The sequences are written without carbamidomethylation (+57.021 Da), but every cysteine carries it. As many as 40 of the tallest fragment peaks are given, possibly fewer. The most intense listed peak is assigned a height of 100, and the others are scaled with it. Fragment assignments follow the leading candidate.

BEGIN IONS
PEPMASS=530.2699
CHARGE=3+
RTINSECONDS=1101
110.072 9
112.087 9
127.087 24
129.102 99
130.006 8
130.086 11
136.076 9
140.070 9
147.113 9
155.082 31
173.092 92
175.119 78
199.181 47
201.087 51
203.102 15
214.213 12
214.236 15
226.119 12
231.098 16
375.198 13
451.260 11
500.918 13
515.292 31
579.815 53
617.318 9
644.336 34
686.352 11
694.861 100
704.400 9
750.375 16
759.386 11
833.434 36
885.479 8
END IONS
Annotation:
y1 +R 175.119
y3 +AE 375.198
y5 +LE 617.318
y7^2 +KR 451.260
y8^2 +Q 515.292
y9^2 +E 579.815
y10^2 +E 644.336
y11^2 +T 694.861
y12^2 +E 759.386
b2 +AE 201.087
y11-NH3^2 686.352
y12-H2O^2 750.375
a2 173.092
int. ET-CO 203.102
int. ET 231.098
immonium R-NH3 112.087
Top hit: AETEEQKRLEAER
Probability correct: 99%
Other possibilities: nothing close
Modified residues: none; Molecular formula: C64H109N21O26; Error: +1.6 ppm; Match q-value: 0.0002; Protein match: Drebrin-like protein (DPMN_098382, A0A9D4R6M6); Residues: 104-116; Species: Dreissena polymorpha; Observed mass: 1587.788 Da

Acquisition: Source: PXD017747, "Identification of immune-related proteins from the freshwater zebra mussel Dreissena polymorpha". Derived from Dreissena polymorpha. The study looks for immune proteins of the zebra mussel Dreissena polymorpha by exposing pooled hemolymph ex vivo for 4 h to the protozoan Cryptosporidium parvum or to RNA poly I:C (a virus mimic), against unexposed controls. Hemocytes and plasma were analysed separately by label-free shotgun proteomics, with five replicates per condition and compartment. Digestion protease: trypsin. Acquisition was done on Q Exactive HF.